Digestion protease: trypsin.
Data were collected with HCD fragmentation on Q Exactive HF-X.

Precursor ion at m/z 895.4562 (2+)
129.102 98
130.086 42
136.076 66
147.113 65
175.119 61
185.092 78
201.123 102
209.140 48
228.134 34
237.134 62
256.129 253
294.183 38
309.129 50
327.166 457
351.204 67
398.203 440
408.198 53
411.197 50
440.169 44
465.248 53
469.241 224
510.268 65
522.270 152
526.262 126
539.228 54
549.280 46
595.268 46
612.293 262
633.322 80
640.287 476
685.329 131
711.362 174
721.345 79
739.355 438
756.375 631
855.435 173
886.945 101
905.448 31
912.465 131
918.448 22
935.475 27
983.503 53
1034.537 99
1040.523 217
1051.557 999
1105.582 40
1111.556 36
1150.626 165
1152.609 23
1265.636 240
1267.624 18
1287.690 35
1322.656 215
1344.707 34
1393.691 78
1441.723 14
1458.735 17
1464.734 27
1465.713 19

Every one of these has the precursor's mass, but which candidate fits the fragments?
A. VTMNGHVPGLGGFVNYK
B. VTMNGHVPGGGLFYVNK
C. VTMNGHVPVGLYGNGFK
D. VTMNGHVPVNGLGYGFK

VTMNGHVPVGLYGNGFK, option C. In terms of matched b and y ions, the counts are 10 for A, 10 for B, 16 for C and 13 for D.

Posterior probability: 99%
Matched peaks: y1-H2O (129.102), y1-NH3 (130.086), immonium Y (136.076), y1 (147.113), b2 (201.123), HV-CO internal (209.140), HV internal (237.134), y2 (294.183), NGH internal (309.129), y3 (351.204), NGHV internal (408.198), MNGH internal (440.169), y4 (465.248), y9-NH3++ (469.241), y5 (522.270), a6 (612.293), b6 (640.287), y6 (685.329), a7 (711.362), b7-H2O (721.345), b7 (739.355), y8 (855.435), prec-NH3++ (886.945), b9-NH3 (918.448), b9 (935.475), y10-NH3 (1034.537), y10 (1051.557), b11 (1105.582), y11 (1150.626), y12 (1287.690), y13 (1344.707), y14-NH3 (1441.723)